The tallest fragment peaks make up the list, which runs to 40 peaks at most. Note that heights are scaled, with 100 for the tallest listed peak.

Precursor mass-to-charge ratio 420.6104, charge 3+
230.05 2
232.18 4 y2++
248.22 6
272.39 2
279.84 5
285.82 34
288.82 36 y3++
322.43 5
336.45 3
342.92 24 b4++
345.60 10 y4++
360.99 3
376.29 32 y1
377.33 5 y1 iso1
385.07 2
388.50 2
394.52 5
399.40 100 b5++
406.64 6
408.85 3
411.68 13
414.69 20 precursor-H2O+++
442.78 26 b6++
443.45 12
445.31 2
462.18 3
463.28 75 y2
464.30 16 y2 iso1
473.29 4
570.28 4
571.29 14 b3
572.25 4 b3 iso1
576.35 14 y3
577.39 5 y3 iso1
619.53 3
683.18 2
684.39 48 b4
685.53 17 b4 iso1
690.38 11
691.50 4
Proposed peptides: {"(tmt)-MPILISK(tmt)": "99%"}
Calculated monoisotopic mass: 1258.8089 Da; Mass error: +0.4 ppm; Explained intensity: 77%; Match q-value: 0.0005; Neutral mass: 1258.809 Da

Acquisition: The sample was obtained from Homo sapiens. Sample details: material: cells (streptavidin-enriched proximity-labeled proteins); genotype: doxycycline-inducible AT1R-APEX overexpression; extract: biotin-streptavidin enrichment; method: TMT multiplexed labeling, Orbitrap. The digesting enzyme was trypsin. The data were collected using CID fragmentation. Expect fragment mass errors of up to 0.5 m/z.